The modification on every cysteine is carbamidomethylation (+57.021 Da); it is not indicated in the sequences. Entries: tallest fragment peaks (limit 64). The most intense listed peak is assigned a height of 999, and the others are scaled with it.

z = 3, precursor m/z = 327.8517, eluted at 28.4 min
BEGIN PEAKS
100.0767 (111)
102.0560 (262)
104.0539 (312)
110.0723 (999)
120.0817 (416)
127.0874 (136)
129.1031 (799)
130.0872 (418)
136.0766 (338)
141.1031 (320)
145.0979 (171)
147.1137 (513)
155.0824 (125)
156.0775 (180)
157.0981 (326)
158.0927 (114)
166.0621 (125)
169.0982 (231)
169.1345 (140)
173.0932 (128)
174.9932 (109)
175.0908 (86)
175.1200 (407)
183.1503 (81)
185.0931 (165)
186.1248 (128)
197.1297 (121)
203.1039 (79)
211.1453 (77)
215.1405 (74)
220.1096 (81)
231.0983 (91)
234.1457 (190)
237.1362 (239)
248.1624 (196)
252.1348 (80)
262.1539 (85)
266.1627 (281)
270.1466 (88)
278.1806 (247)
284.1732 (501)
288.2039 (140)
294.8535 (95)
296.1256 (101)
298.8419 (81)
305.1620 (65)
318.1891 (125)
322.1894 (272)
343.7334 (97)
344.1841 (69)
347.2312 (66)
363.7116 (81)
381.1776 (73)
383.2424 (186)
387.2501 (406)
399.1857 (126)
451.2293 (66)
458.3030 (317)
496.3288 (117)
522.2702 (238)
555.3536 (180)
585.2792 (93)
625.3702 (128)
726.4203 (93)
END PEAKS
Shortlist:
1. SPATELVHK (prob. 99%)
Calculated mass: 980.5291 Da | Precursor mass error: +4.2 ppm | Bonds covered: 8 of 8 | Source protein: Mrs7p (MRS7, A0A1D8PCG9) | Protein positions: 91-99 | Species: Candida albicans | Neutral mass: 980.533 Da | Order taken from the database: none
Peak identities: y(1) 147.1137 | y(2) 284.1732 | y(3) 383.2424 | y(4) 496.3288 | y(5) 625.3702 | y(6) 726.4203 | y(6)++ 363.7116 | y(8)+++ 298.8419 | b(2) 185.0931 | y(1)-H2O 129.1031 | y(1)-NH3 130.0872 | y(2)-H2O 266.1627 | a(2) 157.0981 | int. PAT-H2O 252.1348 | int. PAT 270.1466 | int. TEL 344.1841 | imm E 102.0560 | imm H 110.0723

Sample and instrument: Organism(s): Candida albicans. Isolated mitochondria; filter-aided sample preparation with trypsin digestion on 30 kDa spin filters; LC-MS/MS on an LTQ Orbitrap Elite. Experimental condition: material: isolated mitochondria; extract: FASP trypsin digest. Digestion was done with trypsin. These are HCD spectra acquired on LTQ Orbitrap Elite.